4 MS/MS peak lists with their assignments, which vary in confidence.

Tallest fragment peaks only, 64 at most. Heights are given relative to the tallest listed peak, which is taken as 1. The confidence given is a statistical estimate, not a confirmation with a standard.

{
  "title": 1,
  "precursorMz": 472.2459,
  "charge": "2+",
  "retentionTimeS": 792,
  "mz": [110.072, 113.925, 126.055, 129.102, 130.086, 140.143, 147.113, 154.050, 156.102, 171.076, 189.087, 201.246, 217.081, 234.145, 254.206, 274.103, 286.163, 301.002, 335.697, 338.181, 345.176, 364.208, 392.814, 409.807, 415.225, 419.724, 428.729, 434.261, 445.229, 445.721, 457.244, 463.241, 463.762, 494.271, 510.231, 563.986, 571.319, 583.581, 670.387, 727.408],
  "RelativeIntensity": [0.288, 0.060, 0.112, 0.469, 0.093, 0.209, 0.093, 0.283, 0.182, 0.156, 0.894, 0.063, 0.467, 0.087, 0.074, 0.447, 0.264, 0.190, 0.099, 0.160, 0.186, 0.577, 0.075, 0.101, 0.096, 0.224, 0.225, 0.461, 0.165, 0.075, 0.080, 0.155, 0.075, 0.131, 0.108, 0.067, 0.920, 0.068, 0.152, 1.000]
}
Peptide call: SEGVHK[+72.0211]SK (90%)
Molecular formula: C39H66N12O15
Mass error: +0.2 ppm
Precursor neutral mass: 942.477 Da
Peaks accounted for: 110.072: imm(H) | 129.102: y1-H2O | 130.086: y1-NH3 | 147.113: y1 | 189.087: a2 | 217.081: b2 | 234.145: y2 | 274.103: b3 | 286.163: y4²⁺ | 335.697: y5²⁺ | 338.181: int. HK[+72.0211] | 364.208: y6²⁺ | 419.724: y7-H2O²⁺ | 428.729: y7²⁺ | 434.261: y3 | 463.241: parent-H2O²⁺ | 494.271: int. GVHK[+72.0211] | 510.231: b5 | 571.319: y4 | 670.387: y5 | 727.408: y6

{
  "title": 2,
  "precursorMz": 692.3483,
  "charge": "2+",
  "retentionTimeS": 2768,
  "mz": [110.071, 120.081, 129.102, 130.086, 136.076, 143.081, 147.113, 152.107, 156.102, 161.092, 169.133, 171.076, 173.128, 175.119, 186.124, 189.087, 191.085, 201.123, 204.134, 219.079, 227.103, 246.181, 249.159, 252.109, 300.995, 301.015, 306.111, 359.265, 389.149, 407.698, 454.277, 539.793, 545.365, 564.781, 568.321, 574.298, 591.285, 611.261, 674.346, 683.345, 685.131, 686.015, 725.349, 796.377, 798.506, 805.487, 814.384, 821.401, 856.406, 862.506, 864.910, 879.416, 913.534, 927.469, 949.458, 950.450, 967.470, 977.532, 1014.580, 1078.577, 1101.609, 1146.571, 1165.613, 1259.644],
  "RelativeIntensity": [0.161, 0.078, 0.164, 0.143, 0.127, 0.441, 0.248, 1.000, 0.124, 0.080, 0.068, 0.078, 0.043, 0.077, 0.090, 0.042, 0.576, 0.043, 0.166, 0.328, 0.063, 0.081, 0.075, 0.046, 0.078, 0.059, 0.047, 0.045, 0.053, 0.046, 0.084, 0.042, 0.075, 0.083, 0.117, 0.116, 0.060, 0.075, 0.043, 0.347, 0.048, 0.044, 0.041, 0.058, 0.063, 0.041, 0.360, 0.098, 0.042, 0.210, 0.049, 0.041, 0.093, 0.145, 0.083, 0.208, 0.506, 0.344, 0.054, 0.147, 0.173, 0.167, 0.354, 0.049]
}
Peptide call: SMSTDGLM[+15.9949]K[+58.0055]LVK (75%)
Precursor neutral mass: 1382.682 Da
Peaks accounted for: 129.102: y1-H2O | 130.086: y1-NH3 | 147.113: y1 | 191.085: a2 | 219.079: b2 | 246.181: y2 | 306.111: b3 | 359.265: y3 | 389.149: b4-H2O | 539.793: y9²⁺ | 545.365: y4 | 574.298: y10-H2O²⁺ | 683.345: parent-H2O²⁺ | 798.506: y7-CH4SO | 805.487: y6 | 862.506: y7 | 913.534: y8-CH4SO | 977.532: y8 | 1014.580: y9-CH4SO | 1078.577: y9 | 1101.609: y10-CH4SO | 1165.613: y10

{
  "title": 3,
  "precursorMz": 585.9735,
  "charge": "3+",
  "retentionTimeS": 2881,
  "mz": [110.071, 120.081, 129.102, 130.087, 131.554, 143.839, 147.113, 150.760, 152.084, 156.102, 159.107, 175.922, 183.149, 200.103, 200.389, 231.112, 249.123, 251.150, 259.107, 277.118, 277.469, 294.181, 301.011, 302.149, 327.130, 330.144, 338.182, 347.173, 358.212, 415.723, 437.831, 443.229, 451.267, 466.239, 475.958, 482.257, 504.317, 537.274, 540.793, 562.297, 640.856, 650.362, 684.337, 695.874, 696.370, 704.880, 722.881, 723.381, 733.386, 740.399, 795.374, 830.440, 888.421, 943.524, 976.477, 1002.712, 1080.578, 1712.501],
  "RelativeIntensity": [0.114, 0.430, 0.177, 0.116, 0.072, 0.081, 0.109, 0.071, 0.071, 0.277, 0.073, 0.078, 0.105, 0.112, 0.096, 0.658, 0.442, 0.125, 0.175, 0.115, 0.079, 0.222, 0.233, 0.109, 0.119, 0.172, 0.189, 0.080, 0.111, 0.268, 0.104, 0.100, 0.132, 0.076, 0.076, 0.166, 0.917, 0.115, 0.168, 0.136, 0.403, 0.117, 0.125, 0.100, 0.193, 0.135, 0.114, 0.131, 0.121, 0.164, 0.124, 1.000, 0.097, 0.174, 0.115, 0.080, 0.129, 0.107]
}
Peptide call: EFAQK[+72.0211]HLPNDPLFK (90%)
Molecular formula: C82H122N20O23
Mass error: -0.3 ppm
Precursor neutral mass: 1754.899 Da
Peaks accounted for: 110.071: imm(H) | 120.081: imm(F) | 129.102: y1-H2O | 130.087: y1-NH3 | 147.113: y1 | 200.103: int. AQ | 249.123: a2 | 251.150: int. HL | 259.107: b2-H2O | 277.118: b2 | 294.181: y2 | 327.130: int. PND | 330.144: b3-H2O | 338.182: int. K[+72.0211]H | 347.173: int. FAQ | 358.212: int. PLF | 415.723: y7²⁺ | 451.267: int. K[+72.0211]HL | 466.239: int. QK[+72.0211]H | 504.317: y4 | 537.274: int. AQK[+72.0211]H | 540.793: y9²⁺ | 640.856: y10²⁺ | 684.337: int. PNDPLF | 695.874: y11-H2O²⁺ | 696.370: y11-NH3²⁺ | 704.880: y11²⁺ | 733.386: y6 | 740.399: y12²⁺ | 795.374: b6-H2O | 830.440: y7 | 943.524: y8 | 1080.578: y9

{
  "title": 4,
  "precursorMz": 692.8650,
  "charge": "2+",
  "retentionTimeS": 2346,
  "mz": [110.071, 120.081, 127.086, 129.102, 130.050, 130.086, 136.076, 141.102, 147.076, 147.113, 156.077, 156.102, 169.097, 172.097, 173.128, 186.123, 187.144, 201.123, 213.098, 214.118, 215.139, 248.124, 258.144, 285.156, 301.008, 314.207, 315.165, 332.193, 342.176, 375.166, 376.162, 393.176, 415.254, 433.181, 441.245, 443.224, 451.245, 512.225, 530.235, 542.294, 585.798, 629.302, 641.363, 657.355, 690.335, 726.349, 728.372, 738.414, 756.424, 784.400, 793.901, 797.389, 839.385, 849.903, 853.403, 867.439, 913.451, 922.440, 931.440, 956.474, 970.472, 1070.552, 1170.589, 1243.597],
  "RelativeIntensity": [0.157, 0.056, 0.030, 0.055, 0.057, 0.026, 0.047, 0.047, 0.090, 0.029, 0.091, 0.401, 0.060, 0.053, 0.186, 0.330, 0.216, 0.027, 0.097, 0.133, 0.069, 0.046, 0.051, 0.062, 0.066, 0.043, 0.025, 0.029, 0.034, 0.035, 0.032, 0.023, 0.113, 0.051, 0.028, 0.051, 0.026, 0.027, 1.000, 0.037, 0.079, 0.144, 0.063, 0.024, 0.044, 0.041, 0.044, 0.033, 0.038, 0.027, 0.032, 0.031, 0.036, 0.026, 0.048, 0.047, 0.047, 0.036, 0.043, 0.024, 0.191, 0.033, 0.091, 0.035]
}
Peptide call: TLK[+72.0211]GGQVVPGYGH (90%)
Molecular formula: C62H97N17O19
Mass error: +0.6 ppm
Precursor neutral mass: 1383.715 Da
Peaks accounted for: 110.071: imm(H) | 136.076: imm(Y) | 156.077: y1 | 187.144: a2 | 213.098: y2 | 215.139: b2 | 258.144: int. K[+72.0211]G | 285.156: int. GQV | 314.207: int. LK[+72.0211] | 315.165: int. K[+72.0211]GG | 342.176: int. GGQV | 375.166: int. PGYG | 376.162: y3 | 415.254: b3 | 433.181: y4 | 443.224: int. K[+72.0211]GGQ | 530.235: y5 | 585.798: y11²⁺ | 629.302: y6 | 657.355: b6 | 728.372: y7 | 738.414: b7-H2O | 756.424: b7 | 913.451: y9 | 970.472: y10 | 1170.589: y11

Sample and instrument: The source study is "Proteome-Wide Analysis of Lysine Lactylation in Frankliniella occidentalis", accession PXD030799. Sample source (organism): Frankliniella sp. BIOUG14947-G11. Digest: trypsin. Acquired on Q Exactive HF with HCD.